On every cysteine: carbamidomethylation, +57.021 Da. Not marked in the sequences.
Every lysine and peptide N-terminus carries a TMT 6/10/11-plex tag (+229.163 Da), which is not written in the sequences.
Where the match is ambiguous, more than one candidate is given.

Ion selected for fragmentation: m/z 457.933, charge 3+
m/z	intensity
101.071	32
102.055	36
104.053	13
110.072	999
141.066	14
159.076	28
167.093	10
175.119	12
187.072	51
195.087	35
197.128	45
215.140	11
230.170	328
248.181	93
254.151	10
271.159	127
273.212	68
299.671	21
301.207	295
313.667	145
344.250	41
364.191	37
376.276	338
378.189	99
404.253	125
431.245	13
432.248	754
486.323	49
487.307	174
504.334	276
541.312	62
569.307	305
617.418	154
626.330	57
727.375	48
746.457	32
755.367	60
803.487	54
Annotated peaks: Imm-Q = 101.071; Imm-E = 102.055; Imm-M = 104.053; Imm-H = 110.072; int. GE-CO = 159.076; int. HG-CO = 167.093; int. GE = 187.072; int. HG = 195.087; cleaved tag = 230.170; a1 = 273.212; b1 = 301.207; b4++ = 313.667; y1 = 376.276; b5++ = 378.189; a2 = 404.253; b2 = 432.248; y2-H2O = 486.323; y2-NH3 = 487.307; y2 = 504.334; a3 = 541.312; b3 = 569.307; y3 = 617.418; b4 = 626.330; a5 = 727.375; y4 = 746.457; b5 = 755.367; y5 = 803.487
Likeliest peptide: AMHGELQK (confidence 99%)
Molecular formula: C54[13C]8H104N14[15N]2O16S; Calculated mass: 1370.7746 Da; Explained intensity: 92%; Backbone bonds with an ion: 7 of 7; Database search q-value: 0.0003; Source protein: DNA-dependent protein kinase catalytic subunit (PRKDC, P78527); Taxon: Homo sapiens; Residues whose order the peaks leave open: none

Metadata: The specimen is from Homo sapiens. Lysate mix (HEK293, K-562, placenta, HepG2) incubated with kinobeads and inhibitor dose series (30 uM start, 5-fold dilution); TMT labelled, no offline fractionation, Orbitrap LC-MS/MS. Sample details: material: lysate mix of HEK293, K-562, HepG2 cells and placenta; method: kinobeads pull-down, TMT labelled. The proteins were cleaved with trypsin.